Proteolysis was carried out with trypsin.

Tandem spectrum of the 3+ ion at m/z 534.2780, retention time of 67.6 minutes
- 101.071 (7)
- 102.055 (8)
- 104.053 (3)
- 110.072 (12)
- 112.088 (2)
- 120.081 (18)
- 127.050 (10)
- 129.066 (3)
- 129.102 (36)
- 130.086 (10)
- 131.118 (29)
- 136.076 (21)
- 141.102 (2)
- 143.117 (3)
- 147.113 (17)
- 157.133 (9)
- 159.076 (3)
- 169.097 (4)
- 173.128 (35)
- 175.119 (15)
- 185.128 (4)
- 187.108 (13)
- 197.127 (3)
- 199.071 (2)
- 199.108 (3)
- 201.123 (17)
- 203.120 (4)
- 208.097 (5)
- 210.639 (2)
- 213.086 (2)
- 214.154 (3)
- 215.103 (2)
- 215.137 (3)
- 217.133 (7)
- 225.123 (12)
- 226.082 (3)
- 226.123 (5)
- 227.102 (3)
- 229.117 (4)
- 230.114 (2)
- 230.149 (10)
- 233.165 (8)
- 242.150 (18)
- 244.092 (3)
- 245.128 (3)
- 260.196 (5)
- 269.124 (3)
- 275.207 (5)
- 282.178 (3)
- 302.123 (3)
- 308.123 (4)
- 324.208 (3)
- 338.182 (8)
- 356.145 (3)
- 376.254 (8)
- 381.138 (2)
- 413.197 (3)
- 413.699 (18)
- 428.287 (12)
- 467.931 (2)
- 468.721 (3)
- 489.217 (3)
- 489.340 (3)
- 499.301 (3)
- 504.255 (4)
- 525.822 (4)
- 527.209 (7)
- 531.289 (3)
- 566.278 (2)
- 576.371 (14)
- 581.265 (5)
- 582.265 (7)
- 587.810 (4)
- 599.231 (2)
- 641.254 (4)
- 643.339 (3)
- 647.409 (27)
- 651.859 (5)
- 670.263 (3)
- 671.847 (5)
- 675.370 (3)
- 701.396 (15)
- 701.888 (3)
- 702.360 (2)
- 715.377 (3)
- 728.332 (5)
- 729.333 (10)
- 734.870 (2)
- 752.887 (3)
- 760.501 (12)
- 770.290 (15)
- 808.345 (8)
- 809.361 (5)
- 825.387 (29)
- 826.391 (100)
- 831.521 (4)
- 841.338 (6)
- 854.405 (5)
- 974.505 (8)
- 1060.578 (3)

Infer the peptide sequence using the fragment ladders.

The precursor m/z of 534.2780 at charge 3+ translates to a neutral mass of 1599.812 Da.

From a start of water plus a proton (19.018), the y ions read from the C-terminal end:
y1 147.113: +128.095 = K
y2 275.207: +128.094 = K
y3 376.254: +101.047 = T
y4 489.340: +113.086 = L/I
y5 576.371: +87.031 = S
y6 647.409: +71.038 = A
y7 760.501: +113.092 = L/I
y8 831.521: +71.020 = A
Remainder from the last y ion to MH+: 769.30 = a gap (residues unknown)

Series: b; read from: N-terminus; start: a proton (1.007):
b2 269.124: +268.117 = a gap that could be H + M
b4 527.209: +258.085 = a gap consistent with E + E
b5 641.254: +114.045 = N
b6 770.290: +129.036 = E
b7 841.338: +71.048 = A

These steps get as far as <268.117><258.085>NEALASLTKK, leaving the gaps open. Each L may be isoleucine.

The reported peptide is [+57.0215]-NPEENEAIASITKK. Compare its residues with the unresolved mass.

[+57.0215]-NP accounts for the 268.117 gap (calc. 268.117).
EE accounts for the 258.085 gap (calc. 258.085).
Its calculated mass is 1599.810 Da, and the precursor gives 1599.812.

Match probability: 0.90
Annotation:
- imm E, 102.055
- y1-H2O, 129.102
- y1-NH3, 130.086
- y1, 147.113
- b2, 269.124
- y2, 275.207
- y6(2+), 324.208
- y3, 376.254
- b3-NH3, 381.138
- y4, 489.340
- b4, 527.209
- y5, 576.371
- b5, 641.254
- y6, 647.409
- y13(2+), 715.377
- y7, 760.501
- b6, 770.290
- y8, 831.521
- b7, 841.338